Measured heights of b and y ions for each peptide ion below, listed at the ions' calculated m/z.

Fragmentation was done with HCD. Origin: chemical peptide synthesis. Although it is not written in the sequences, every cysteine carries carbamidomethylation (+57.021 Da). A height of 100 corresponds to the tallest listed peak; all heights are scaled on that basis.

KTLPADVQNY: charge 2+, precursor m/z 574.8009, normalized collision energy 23
<182.081, 52> (y1)
<230.150, 6> (b2)
<296.124, 74> (y2)
<313.679, 2> (b6++)
<343.234, 73> (b3)
<363.213, 9> (b7++)
<424.183, 19> (y3)
<427.243, 9> (b8++)
<440.287, 4> (b4)
<484.264, 29> (b9++)
<511.324, 12> (b5)
<523.251, 6> (y4)
<638.278, 10> (y5)
<709.315, 7> (y6)
<725.419, 51> (b7)
<806.368, 84> (y7)
<853.478, 100> (b8)
<919.452, 7> (y8)
<967.521, 37> (b9)

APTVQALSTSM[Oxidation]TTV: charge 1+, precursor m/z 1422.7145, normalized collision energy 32
<169.097, 6> (b2)
<270.145, 31> (b3)
<369.213, 28> (b4)
<497.272, 100> (b5)
<568.309, 78> (b6)
<681.393, 48> (b7)
<768.425, 13> (b8)

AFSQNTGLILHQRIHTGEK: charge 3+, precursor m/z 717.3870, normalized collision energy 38
<147.113, 100> (y1)
<219.113, 74> (b2)
<306.145, 16> (b3)
<333.177, 43> (y3)
<434.225, 71> (y4)
<553.297, 46> (y9++)
<571.283, 24> (y5)
<609.839, 12> (y10++)
<666.381, 20> (y11++)
<751.434, 29> (y13++)
<801.957, 52> (y14++)
<840.469, 45> (y7)
<858.968, 20> (b15++)
<858.979, 20> (y15++)
<968.527, 45> (y8)
<1105.586, 93> (y9)
<1218.670, 43> (y10)
<1331.754, 18> (y11)

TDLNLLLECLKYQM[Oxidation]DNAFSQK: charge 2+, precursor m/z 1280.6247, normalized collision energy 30
<147.113, 17> (y1)
<217.082, 16> (b2)
<275.171, 18> (y2)
<362.203, 100> (y3)
<444.209, 85> (b4)
<509.272, 36> (y4)
<557.293, 98> (b5)
<580.309, 22> (y5)
<670.377, 61> (b6)
<694.352, 43> (y6)
<809.379, 26> (y7)
<1084.473, 30> (y9)
<1172.587, 17> (y19++)
<1247.536, 69> (y10)
<1375.631, 30> (y11)
<1648.746, 24> (y13)

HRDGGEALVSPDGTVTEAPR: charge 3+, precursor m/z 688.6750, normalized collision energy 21
<272.172, 4> (y2)
<343.209, 4> (y3)
<362.162, 7> (b7++)
<418.704, 45> (b8++)
<468.238, 76> (b9++)
<511.754, 100> (b10++)
<521.762, 87> (y10++)
<560.281, 2> (b11++)
<565.278, 58> (y11++)
<573.299, 16> (y5)
<614.812, 5> (y12++)
<617.794, 11> (b12++)
<646.305, 7> (b13++)
<671.354, 9> (y13++)
<672.367, 11> (y6)
<696.829, 7> (b14++)
<723.317, 4> (b7)
<746.363, 14> (b15++)
<773.415, 4> (y7)
<796.887, 3> (b16++)
<830.437, 9> (y8)
<836.401, 18> (b8)
<861.408, 6> (b17++)
<896.927, 4> (b18++)
<935.469, 33> (b9)
<945.453, 6> (b19++)
<945.464, 6> (y9)
<1022.501, 25> (b10)
<1042.516, 55> (y10)
<1129.548, 36> (y11)
<1228.617, 4> (y12)

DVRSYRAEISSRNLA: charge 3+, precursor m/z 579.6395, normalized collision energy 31
<203.139, 15> (y2)
<215.103, 19> (b2)
<324.177, 6> (y6++)
<371.204, 24> (b3)
<389.204, 52> (b6++)
<424.722, 8> (b7++)
<489.244, 75> (b8++)
<545.786, 19> (b9++)
<558.810, 11> (y10++)
<560.315, 49> (y5)
<589.302, 52> (b10++)
<621.299, 9> (b5)
<632.818, 15> (b11++)
<640.341, 30> (y11++)
<647.347, 100> (y6)
<683.857, 85> (y12++)
<760.431, 86> (y7)
<889.474, 13> (y8)

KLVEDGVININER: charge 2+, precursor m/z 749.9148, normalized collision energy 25
<175.119, 21> (y1)
<242.186, 14> (b2)
<341.255, 15> (b3)
<418.204, 6> (y3)
<470.297, 13> (b4)
<531.289, 5> (y4)
<585.324, 41> (b5)
<645.331, 25> (y5)
<685.867, 5> (y12++)
<741.414, 100> (b7)
<758.416, 36> (y6)
<854.498, 7> (b8)
<914.505, 56> (y8)
<1029.532, 30> (y9)
<1158.575, 43> (y10)
<1257.643, 48> (y11)
<1370.727, 22> (y12)

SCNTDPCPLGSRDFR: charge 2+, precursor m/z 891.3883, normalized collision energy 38
<175.119, 22> (y1)
<248.070, 12> (b2)
<322.187, 100> (y2)
<437.214, 4> (y3)
<463.161, 3> (b4)
<474.257, 7> (y8++)
<554.272, 7> (y9++)
<602.798, 86> (y10++)
<947.506, 9> (y8)
<1204.589, 6> (y10)
<1460.589, 7> (b13)

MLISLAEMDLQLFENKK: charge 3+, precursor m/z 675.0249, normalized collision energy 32
<147.113, 17> (y1)
<245.132, 100> (b2)
<275.208, 8> (y2)
<358.216, 10> (b3)
<389.251, 17> (y3)
<445.248, 6> (b4)
<518.293, 18> (y4)
<633.332, 12> (y10++)
<665.362, 33> (y5)
<697.853, 18> (y11++)
<733.371, 49> (y12++)
<778.446, 33> (y6)
<789.913, 22> (y13++)
<833.429, 72> (y14++)
<889.971, 46> (y15++)
<906.504, 15> (y7)
<946.514, 8> (y16++)
<1019.588, 20> (y8)
<1134.615, 29> (y9)
<1265.656, 22> (y10)
<1394.698, 16> (y11)
<1465.736, 19> (y12)

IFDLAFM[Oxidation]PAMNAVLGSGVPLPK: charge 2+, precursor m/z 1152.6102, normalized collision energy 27
<147.113, 1> (y1)
<244.166, 22> (y2)
<261.160, 3> (b2)
<376.187, 28> (b3)
<454.302, 35> (y4)
<489.271, 4> (b4)
<553.371, 2> (y5)
<560.308, 15> (b5)
<610.392, 5> (y6)
<697.424, 6> (y7)
<707.376, 17> (b6)
<725.908, 7> (y15++)
<754.446, 14> (y8)
<799.426, 3> (y16++)
<854.412, 24> (b7)
<867.530, 12> (y9)
<872.960, 3> (y17++)
<966.598, 5> (y10)
<1022.502, 3> (b9)
<1037.635, 7> (y11)
<1151.678, 12> (y12)
<1282.719, 8> (y13)
<1338.622, 3> (b12)
<1353.756, 4> (y14)
<1437.691, 2> (b13)
<1450.809, 100> (y15)
<1597.844, 16> (y16)
<1744.912, 8> (y17)
<1815.950, 3> (y18)